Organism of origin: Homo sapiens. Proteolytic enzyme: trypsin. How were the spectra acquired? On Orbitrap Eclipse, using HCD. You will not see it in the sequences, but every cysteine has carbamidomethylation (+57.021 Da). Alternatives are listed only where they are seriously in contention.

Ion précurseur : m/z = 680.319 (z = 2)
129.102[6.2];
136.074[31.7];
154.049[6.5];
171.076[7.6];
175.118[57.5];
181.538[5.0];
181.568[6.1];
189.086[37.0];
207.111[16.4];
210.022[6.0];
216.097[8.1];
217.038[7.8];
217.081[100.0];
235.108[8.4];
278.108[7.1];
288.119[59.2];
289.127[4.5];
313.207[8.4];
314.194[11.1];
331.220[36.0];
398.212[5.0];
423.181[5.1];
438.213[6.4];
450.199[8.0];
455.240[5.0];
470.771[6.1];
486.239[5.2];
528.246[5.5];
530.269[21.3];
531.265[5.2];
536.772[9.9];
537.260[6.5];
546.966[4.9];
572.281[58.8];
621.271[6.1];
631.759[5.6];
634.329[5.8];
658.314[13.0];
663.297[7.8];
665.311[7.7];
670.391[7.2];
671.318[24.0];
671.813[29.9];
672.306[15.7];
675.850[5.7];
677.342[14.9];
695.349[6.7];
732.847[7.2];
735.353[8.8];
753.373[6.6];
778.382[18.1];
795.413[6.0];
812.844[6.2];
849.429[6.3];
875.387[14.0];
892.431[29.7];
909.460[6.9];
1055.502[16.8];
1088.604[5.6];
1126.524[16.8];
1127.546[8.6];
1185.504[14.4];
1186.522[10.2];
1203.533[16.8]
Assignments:
175.118,y1+ +R
331.220,y2+ +R
795.413,y6+
398.212,y6++
909.460,y7+ +N
536.772,y8++ +Y
572.281,y9++ +A
217.081,b2+ +SE
288.119,b3+ +A
1185.504,b10+
313.207,y2-H2O+
314.194,y2-NH3+
530.269,y4-NH3+
677.342,y5-NH3+
778.382,y6-NH3+
892.431,y7-NH3+
1055.502,y8-NH3+
528.246,y8-NH3++
1126.524,y9-NH3+
189.086,a2+
671.318,parent-H2O++
671.813,parent-NH3++
207.111,internal AY-CO
216.097,internal NT
235.108,internal AY
450.199,internal AYNT
136.074,immonium Y
Interpretation: SEAYNTFSERR - very high
Intensity explained: 71%
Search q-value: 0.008
Measured neutral mass: 1358.623 Da
Stretches of unproven order: S1-E2, T6-E9